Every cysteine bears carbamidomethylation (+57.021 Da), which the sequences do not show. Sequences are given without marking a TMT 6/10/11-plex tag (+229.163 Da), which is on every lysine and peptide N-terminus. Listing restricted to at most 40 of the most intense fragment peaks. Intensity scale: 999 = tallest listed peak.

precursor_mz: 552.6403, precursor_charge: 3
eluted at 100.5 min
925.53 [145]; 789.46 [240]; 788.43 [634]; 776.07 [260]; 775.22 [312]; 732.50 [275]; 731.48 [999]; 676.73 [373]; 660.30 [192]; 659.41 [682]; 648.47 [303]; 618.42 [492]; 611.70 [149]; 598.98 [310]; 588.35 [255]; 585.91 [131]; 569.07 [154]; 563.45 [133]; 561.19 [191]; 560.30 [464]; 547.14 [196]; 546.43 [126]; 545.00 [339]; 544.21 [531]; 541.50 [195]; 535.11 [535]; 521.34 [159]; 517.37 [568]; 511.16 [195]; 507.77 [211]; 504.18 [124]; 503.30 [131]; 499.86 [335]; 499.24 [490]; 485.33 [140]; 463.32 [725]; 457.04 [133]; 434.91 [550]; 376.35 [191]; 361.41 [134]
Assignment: ALGFIHEAQVGER
How sure: 0.99
Modifications: only the fixed ones; Formula: C71[13C]4H119N20[15N]O21; Theoretical neutral mass: 1654.8994 Da; Error: -0.2 ppm; Matched intensity: 57%; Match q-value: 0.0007; From protein: Amphoterin-induced protein 2 (AMIGO2, Q86SJ2); Protein positions: 293-305; Stretches of unproven order: A1-F4, E12-R13
Ion assignments: y5+ at 588.35; y6+ at 659.41; y7+ at 788.43; y8+ at 925.53; y8++ at 463.32; b4+ at 618.42; b5+ at 731.48; b6++ at 434.91; b7++ at 499.24; b8++ at 535.11; b9++ at 598.98; b10++ at 648.47; b11++ at 676.73; y6+ isotope at 660.30; b5+ isotope at 732.50; y7+ isotope at 789.46

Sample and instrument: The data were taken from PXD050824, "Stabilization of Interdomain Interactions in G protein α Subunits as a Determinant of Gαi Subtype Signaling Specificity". Origin (species): Homo sapiens. On-bead tryptic digestion of proximity-labeled proteins, TMT 11-plex labeling, high-pH reversed-phase fractionation into eight fractions; nanoLC C18 50 cm, Orbitrap Fusion with multinotch SPS-MS3 quantitation. Cleaved with trypsin. Acquisition details: instrument Orbitrap Fusion, fragmentation CID. Expect fragment mass errors of up to 0.5 m/z.